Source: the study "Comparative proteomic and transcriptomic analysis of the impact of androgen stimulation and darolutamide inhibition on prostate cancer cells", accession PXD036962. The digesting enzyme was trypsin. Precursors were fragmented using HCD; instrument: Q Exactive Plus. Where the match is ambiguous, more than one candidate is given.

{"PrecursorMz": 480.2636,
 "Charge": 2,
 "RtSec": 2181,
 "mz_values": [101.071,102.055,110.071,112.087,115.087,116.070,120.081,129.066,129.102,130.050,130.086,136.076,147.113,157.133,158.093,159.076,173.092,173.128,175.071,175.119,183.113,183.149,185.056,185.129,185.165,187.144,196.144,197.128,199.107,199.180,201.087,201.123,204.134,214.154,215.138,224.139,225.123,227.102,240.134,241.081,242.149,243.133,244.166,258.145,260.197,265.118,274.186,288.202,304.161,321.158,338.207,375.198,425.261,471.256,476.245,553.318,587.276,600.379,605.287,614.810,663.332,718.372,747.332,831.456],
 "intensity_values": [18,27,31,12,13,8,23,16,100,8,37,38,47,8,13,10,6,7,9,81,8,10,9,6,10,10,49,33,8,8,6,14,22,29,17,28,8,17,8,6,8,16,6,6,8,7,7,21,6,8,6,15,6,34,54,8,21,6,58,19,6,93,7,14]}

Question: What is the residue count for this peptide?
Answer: The peptide is 8 residues long.

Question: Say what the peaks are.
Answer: {"175.119": "y1", "304.161": "y2", "375.198": "y3", "476.245": "y4", "605.287": "y5", "718.372": "y6", "831.456": "y7", "242.149": "b2", "158.093": "y1-NH3", "587.276": "y5-H2O", "224.139": "b2-H2O", "225.123": "b2-NH3", "338.207": "b3-NH3", "101.071": "a1", "214.154": "a2", "471.256": "precursor-H2O++", "102.055": "E immonium", "112.087": "R-NH3 immonium"}

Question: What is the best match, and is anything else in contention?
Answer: QLLETAER (0.99)

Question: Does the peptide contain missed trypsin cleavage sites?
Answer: No site was missed.

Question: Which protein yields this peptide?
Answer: Zinc finger FYVE domain-containing protein 26 (ZFYVE26, Q68DK2), residues 990 to 997.